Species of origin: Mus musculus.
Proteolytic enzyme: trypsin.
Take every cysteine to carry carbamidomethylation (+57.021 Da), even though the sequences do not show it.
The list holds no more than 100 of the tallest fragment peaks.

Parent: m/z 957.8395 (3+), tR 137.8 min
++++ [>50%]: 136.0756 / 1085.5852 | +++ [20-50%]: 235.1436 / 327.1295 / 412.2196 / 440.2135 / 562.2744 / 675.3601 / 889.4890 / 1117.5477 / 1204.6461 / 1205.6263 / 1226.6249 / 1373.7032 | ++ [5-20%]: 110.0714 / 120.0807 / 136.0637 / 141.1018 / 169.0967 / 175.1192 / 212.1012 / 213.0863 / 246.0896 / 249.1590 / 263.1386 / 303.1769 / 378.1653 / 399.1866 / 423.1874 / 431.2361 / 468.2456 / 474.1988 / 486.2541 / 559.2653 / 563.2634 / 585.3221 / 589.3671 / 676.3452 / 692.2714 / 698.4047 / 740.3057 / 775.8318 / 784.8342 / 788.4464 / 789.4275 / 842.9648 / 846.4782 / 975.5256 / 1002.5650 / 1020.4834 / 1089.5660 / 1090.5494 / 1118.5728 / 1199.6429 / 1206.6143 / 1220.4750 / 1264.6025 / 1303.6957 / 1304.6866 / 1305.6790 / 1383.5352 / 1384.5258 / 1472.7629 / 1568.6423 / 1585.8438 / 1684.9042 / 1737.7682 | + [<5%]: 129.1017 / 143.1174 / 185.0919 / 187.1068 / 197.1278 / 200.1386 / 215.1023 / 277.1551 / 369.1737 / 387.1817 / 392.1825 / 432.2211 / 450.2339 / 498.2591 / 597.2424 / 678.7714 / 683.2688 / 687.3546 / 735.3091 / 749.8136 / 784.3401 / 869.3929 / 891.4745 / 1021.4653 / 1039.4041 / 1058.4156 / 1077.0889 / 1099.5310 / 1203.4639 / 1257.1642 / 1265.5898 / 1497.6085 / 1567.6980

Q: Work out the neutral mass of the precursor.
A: From (m/z − 1.00728) × 3 we get 2870.497 Da.

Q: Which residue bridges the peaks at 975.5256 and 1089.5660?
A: That is a gap of 114.0404, so it matches asparagine (N) (residue mass 114.0429).

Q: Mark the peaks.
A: 175.12 y1; 589.37 y5; 846.48 y7; 975.53 y8; 1089.57 y9; 1226.62 y10; 1373.70 y11; 687.35 y11^2; 1472.76 y12; 1585.84 y13; 1684.90 y14; 842.96 y14^2; 1085.59 y19^2; 263.14 b2; 235.14 a2; 327.13 int PDN; 440.21 int PDNL; 474.20 int EAWS; 486.25 int PTTSV; 585.32 int PTTSVV; 110.07 imm(H); 120.08 imm(F); 136.08 imm(Y)

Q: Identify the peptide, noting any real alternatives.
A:
1) VYPDNLPTTSVVIVFHNEAWSTLLR - 98%

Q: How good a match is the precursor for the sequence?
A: The error is 0.0 ppm, given a calculated m/z of 957.8395.